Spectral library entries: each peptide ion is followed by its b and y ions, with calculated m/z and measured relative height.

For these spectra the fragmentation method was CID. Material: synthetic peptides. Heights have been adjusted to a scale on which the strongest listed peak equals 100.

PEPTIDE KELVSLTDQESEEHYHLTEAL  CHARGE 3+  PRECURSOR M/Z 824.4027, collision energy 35
[
(433.23,8%) <y4>
(470.30,12%) <b4>
(664.81,8%) <y11(2+)>
(670.41,12%) <b6>
(680.34,17%) <b12(2+)>
(683.37,12%) <y6>
(771.46,12%) <b7>
(793.36,21%) <y13(2+)>
(813.39,21%) <b14(2+)>
(846.44,8%) <y7>
(850.87,4%) <y14(2+)>
(886.49,25%) <b8>
(894.92,21%) <b15(2+)>
(901.40,17%) <y15(2+)>
(957.94,17%) <y16(2+)>
(963.45,71%) <b16(2+)>
(983.49,12%) <y8>
(1001.46,58%) <y17(2+)>
(1014.55,8%) <b9>
(1019.99,100%) <b17(2+)>
(1050.99,29%) <y18(2+)>
(1070.51,54%) <b18(2+)>
(1107.53,50%) <y19(2+)>
(1112.54,8%) <y9>
(1135.03,12%) <b19(2+)>
(1143.59,17%) <b10>
(1170.55,33%) <b20(2+)>
(1172.05,54%) <y20(2+)>
(1328.61,4%) <y11>
(1359.66,4%) <b12>
(1488.71,4%) <b13>
]

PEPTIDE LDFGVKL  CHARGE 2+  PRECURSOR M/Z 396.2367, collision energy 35
[
(132.10,6%) <y1>
(229.12,48%) <b2>
(260.20,14%) <y2>
(282.18,4%) <y5(2+)>
(330.69,2%) <b6(2+)>
(359.27,4%) <y3>
(376.19,8%) <b3>
(416.29,25%) <y4>
(433.21,2%) <b4>
(532.28,16%) <b5>
(563.36,100%) <y5>
(660.37,11%) <b6>
(678.38,14%) <y6>
]

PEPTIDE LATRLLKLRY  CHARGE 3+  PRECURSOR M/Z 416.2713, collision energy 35
[
(182.08,13%) <y1>
(185.13,9%) <b2>
(290.18,2%) <y4(2+)>
(334.73,3%) <b6(2+)>
(338.18,2%) <y2>
(346.73,2%) <y5(2+)>
(398.77,3%) <b7(2+)>
(442.28,2%) <b4>
(451.27,16%) <y3>
(455.32,1%) <b8(2+)>
(481.32,2%) <y7(2+)>
(531.84,65%) <y8(2+)>
(555.36,3%) <b5>
(567.36,100%) <y9(2+)>
(579.36,10%) <y4>
(668.45,6%) <b6>
]

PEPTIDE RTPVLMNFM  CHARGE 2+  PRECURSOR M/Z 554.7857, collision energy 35
[
(258.16,6%) <b2>
(297.13,31%) <y2>
(355.21,2%) <b3>
(406.73,8%) <b7(2+)>
(411.17,23%) <y3>
(454.28,39%) <b4>
(480.26,100%) <b8(2+)>
(542.21,25%) <y4>
(567.36,33%) <b5>
(655.29,19%) <y5>
(698.40,39%) <b6>
(812.44,46%) <b7>
(851.42,10%) <y7>
(959.51,23%) <b8>
]

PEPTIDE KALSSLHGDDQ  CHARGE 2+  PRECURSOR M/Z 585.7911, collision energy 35
[
(200.14,3%) <b2>
(244.15,17%) <b5(2+)>
(262.10,10%) <y2>
(300.69,7%) <b6(2+)>
(313.22,5%) <b3>
(342.65,1%) <y6(2+)>
(369.22,4%) <b7(2+)>
(377.13,1%) <y3>
(386.17,2%) <y7(2+)>
(397.73,4%) <b8(2+)>
(400.26,8%) <b4>
(429.68,3%) <y8(2+)>
(434.15,13%) <y4>
(455.24,16%) <b9(2+)>
(486.23,8%) <y9(2+)>
(487.29,10%) <b5>
(512.76,100%) <b10(2+)>
(521.74,20%) <y10(2+)>
(571.21,41%) <y5>
(600.37,16%) <b6>
(684.29,9%) <y6>
(737.43,51%) <b7>
(771.33,14%) <y7>
(794.45,5%) <b8>
(858.36,22%) <y8>
(909.48,15%) <b9>
(971.44,22%) <y9>
(1024.51,38%) <b10>
(1042.48,32%) <y10>
]

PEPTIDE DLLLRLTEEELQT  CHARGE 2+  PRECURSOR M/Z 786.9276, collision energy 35
[
(248.12,8%) <y2>
(342.20,3%) <b3>
(361.21,8%) <y3>
(455.29,6%) <b4>
(490.25,8%) <y4>
(606.83,58%) <b10(2+)>
(611.39,14%) <b5>
(619.29,14%) <y5>
(663.37,100%) <b11(2+)>
(672.87,3%) <y11(2+)>
(724.47,14%) <b6>
(727.40,81%) <b12(2+)>
(729.41,3%) <y12(2+)>
(748.34,11%) <y6>
(825.52,39%) <b7>
(849.38,6%) <y7>
(954.56,58%) <b8>
(962.47,6%) <y8>
(1083.60,42%) <b9>
(1118.57,3%) <y9>
(1212.65,72%) <b10>
(1325.73,78%) <b11>
]

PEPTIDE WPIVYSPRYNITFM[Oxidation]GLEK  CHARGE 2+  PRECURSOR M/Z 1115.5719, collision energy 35
[
(389.24,3%) <y3>
(397.22,24%) <b3>
(446.26,24%) <y4>
(496.29,27%) <b4>
(593.30,19%) <y5>
(616.30,3%) <y10(2+)>
(638.83,3%) <b10(2+)>
(659.36,16%) <b5>
(694.36,3%) <y11(2+)>
(695.37,5%) <b11(2+)>
(740.36,16%) <y6>
(742.88,3%) <y12(2+)>
(745.89,5%) <b12(2+)>
(746.39,14%) <b6>
(786.40,8%) <y13(2+)>
(819.43,8%) <b13(2+)>
(841.41,38%) <y7>
(843.44,3%) <b7>
(867.93,30%) <y14(2+)>
(892.95,11%) <b14(2+)>
(917.46,54%) <y15(2+)>
(921.46,14%) <b15(2+)>
(954.50,11%) <y8>
(974.01,30%) <y16(2+)>
(978.00,16%) <b16(2+)>
(999.54,16%) <b8>
(1022.53,84%) <y17(2+)>
(1042.52,100%) <b17(2+)>
(1068.54,27%) <y9>
(1162.60,8%) <b9>
(1231.60,11%) <y10>
(1276.65,19%) <b10>
(1387.70,8%) <y11>
(1389.73,68%) <b11>
(1484.76,57%) <y12>
(1490.78,41%) <b12>
(1571.79,59%) <y13>
(1637.85,49%) <b13>
(1734.85,41%) <y14>
(1784.88,19%) <b14>
(1833.92,22%) <y15>
(1947.00,8%) <y16>
(1954.99,22%) <b16>
]

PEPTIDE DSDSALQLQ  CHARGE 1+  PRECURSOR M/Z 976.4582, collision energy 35
[
(388.22,5%) <y3>
(476.16,3%) <b5>
(501.30,4%) <y4>
(572.34,1%) <y5>
(589.25,14%) <b6>
(659.37,2%) <y6>
(717.30,32%) <b7>
(774.40,2%) <y7>
(830.39,100%) <b8>
]